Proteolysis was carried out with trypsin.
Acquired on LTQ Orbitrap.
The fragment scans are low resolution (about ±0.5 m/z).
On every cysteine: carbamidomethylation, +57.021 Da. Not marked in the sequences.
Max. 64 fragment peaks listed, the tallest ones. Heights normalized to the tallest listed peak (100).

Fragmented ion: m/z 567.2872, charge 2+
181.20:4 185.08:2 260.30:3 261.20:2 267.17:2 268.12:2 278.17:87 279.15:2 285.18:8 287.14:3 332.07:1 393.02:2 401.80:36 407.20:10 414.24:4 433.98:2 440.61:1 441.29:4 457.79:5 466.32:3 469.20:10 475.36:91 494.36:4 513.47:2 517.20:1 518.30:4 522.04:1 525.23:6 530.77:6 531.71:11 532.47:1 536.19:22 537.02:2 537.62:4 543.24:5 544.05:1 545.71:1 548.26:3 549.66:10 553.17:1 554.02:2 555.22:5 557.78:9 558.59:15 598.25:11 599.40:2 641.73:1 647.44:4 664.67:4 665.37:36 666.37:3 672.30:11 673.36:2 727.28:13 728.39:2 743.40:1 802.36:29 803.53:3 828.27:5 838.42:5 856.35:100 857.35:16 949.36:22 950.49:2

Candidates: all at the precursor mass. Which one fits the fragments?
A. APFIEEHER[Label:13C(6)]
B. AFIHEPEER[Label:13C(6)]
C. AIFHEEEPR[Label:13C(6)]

The answer is C, AIFHEEEPR[Label:13C(6)].

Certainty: 99%
Peak assignments: 181.20 [y1]; 278.17 [y2]; 401.80 [y6++]; 407.20 [y3]; 441.29 [a4]; 469.20 [b4]; 475.36 [y7++]; 518.30 [y4-H2O]; 531.71 [y8++]; 536.19 [y4]; 537.02 [y4 isotope]; 598.25 [b5]; 599.40 [b5 isotope]; 665.37 [y5]; 666.37 [y5 isotope]; 727.28 [b6]; 728.39 [b6 isotope]; 802.36 [y6]; 803.53 [y6 isotope]; 828.27 [a7]; 838.42 [b7-H2O]; 856.35 [b7]; 857.35 [b7 isotope]; 949.36 [y7]; 950.49 [y7 isotope]